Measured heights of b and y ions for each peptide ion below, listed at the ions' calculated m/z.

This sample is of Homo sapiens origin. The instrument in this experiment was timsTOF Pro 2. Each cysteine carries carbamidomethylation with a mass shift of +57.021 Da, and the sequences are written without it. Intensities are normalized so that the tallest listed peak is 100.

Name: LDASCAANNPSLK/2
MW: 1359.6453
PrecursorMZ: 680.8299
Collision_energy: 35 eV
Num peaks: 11
229.118 33 b2
260.197 46 y2
300.155 76 b3
444.282 100 y4
618.255 53 b6
672.367 39 y6
743.405 79 y7
803.335 52 b8
814.442 37 y8
974.472 30 y9
1061.504 33 y10

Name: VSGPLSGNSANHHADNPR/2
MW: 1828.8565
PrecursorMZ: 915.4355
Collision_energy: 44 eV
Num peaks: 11
386.215 82 y3
572.279 51 y5
709.338 51 y6
846.397 58 y7
960.439 61 y8
1118.509 100 y10
1289.573 76 y12
1329.629 28 b14
1376.605 42 y13
1444.656 20 b15
1586.742 43 y15

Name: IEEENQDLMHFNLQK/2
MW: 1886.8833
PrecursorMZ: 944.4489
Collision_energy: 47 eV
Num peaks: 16
275.171 25 y2
372.177 18 b3
388.255 26 y3
501.219 20 b4
615.262 31 b5
649.367 100 y5
743.321 18 b6
786.426 20 y6
858.348 15 b7
917.466 10 y7
1030.550 44 y8
1145.577 21 y9
1239.531 16 b10
1273.636 14 y10
1386.599 13 b11
1387.679 20 y11

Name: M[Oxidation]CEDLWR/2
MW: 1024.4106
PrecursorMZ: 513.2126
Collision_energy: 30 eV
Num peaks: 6
361.198 72 y2
474.282 100 y3
589.309 73 y4
665.227 63 b5
718.352 69 y5
878.383 88 y6

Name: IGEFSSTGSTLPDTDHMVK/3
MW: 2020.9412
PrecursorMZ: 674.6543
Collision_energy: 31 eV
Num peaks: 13
471.721 48 y8^2
514.281 77 y4
528.263 87 y9^2
730.355 49 y6
744.854 78 y14^2
845.382 19 y7
861.904 66 y16^2
926.425 69 y17^2
938.425 69 b18^2
942.435 100 y8
954.936 100 y18^2
1243.599 25 y11
1300.620 48 y12

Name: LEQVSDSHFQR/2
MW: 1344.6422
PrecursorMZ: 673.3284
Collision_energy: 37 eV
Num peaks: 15
243.134 33 b2
303.178 52 y2
371.193 28 b3
450.246 27 y3
470.261 58 b4
557.293 25 b5
587.305 22 y4
672.320 26 b6
674.337 100 y5
789.364 16 y6
876.396 93 y7
896.411 47 b8
975.464 30 y8
1103.523 20 y9
1232.565 23 y10

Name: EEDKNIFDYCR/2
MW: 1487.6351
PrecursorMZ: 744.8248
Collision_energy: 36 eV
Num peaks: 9
335.150 49 y2
498.213 64 y3
613.240 43 y4
616.257 90 b5
729.341 100 b6
760.308 50 y5
873.392 70 y6
876.410 20 b7
987.435 48 y7